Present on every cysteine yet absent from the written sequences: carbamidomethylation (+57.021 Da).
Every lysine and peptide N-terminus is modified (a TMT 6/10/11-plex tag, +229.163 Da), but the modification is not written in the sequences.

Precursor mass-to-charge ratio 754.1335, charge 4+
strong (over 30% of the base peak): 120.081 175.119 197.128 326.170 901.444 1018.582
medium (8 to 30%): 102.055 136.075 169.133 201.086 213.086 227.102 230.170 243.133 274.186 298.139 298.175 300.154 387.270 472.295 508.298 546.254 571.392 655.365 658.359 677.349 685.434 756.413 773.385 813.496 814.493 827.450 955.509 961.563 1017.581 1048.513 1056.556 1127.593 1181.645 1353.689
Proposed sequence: LEGEDQFLEVAEAPEATQATFPVHR
Confidence in the match: 99%
Modifications: only the fixed ones; Molecular formula: C131[13C]4H206N33[15N]O44; Share of listed intensity explained: 70%; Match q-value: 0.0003; Protein: Alpha-1B-glycoprotein (A1BG, Q2KJF1); Position in protein: 155-179; Observed mass: 3012.505 Da
Peak assignments: 175.119: y1 | 508.298: y4 | 655.365: y5 | 756.413: y6 | 827.450: y7 | 955.509: y8 | 1056.556: y9 | 1127.593: y10 | 1353.689: y12 | 677.349: y12(2+) | 472.295: b2 | 658.359: b4 | 773.385: b5 | 901.444: b6 | 1048.513: b7 | 169.133: int. PV-CO | 197.128: int. PV | 201.086: int. AE | 227.102: int. PE | 243.133: int. LE | 298.139: int. EAP | 300.154: int. EVA | 102.055: imm. E | 120.081: imm. F | 230.170: cleaved tag

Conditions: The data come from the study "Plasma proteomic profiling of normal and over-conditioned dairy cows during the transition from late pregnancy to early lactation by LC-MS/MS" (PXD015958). Biological source: Bos taurus. Conditions of this sample: strain: Holstein; material: blood plasma. The peptides come from proteins digested with trypsin. Note that the instrument was Q Exactive Plus.